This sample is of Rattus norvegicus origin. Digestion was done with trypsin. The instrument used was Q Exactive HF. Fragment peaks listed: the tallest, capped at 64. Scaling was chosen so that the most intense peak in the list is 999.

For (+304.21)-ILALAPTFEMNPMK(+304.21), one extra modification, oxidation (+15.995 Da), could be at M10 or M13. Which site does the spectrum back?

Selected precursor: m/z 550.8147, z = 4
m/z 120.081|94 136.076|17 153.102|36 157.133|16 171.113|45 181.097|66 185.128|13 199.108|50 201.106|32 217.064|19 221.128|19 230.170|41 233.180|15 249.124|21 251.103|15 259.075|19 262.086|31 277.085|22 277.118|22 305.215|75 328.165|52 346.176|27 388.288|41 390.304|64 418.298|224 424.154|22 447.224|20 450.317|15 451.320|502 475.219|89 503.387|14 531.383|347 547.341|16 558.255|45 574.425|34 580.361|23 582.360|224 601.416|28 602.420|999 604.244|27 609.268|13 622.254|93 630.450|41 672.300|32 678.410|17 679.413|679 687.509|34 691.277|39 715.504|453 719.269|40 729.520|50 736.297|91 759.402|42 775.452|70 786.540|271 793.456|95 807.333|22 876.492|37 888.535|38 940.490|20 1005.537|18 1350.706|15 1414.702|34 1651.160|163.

The modified site is M10, giving (+304.21)-ILALAPTFEM(+15.99)NPMK(+304.21). The observation of y_2 at 582.360, y_3 at 679.413 and y_4 at 793.456 is consistent with M10 and inconsistent with M13.

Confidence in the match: 99%
Peaks accounted for:
120.081 → Imm-F
157.133 → int(LA-CO)
171.113 → int(PT-CO)
181.097 → int(PT-H2O)
185.128 → int(LA)
199.108 → int(PT)
221.128 → int(TF-CO)
249.124 → int(TF)
259.075 → int(EM(+15.99)-H2O)
262.086 → int(M(+15.99)N)
277.085 → int(EM(+15.99))
277.118 → int(FE)
305.215 → cleaved tag
328.165 → int(PTF-H2O)
346.176 → int(PTF)
390.304 → a_1
418.298 → b_1
424.154 → int(FEM(+15.99))
451.320 → y_1
475.219 → int(PTFE)
503.387 → a_2
531.383 → b_2
574.425 → a_3
582.360 → y_2
602.420 → b_3
622.254 → int(PTFEM(+15.99))
679.413 → y_3
687.509 → a_4
715.504 → b_4
736.297 → int(PTFEM(+15.99)N)
786.540 → b_5
793.456 → y_4
876.492 → y_5-CH4SO
940.490 → y_5
1005.537 → y_6-CH4SO
1350.706 → y_9-CH4SO
1414.702 → y_9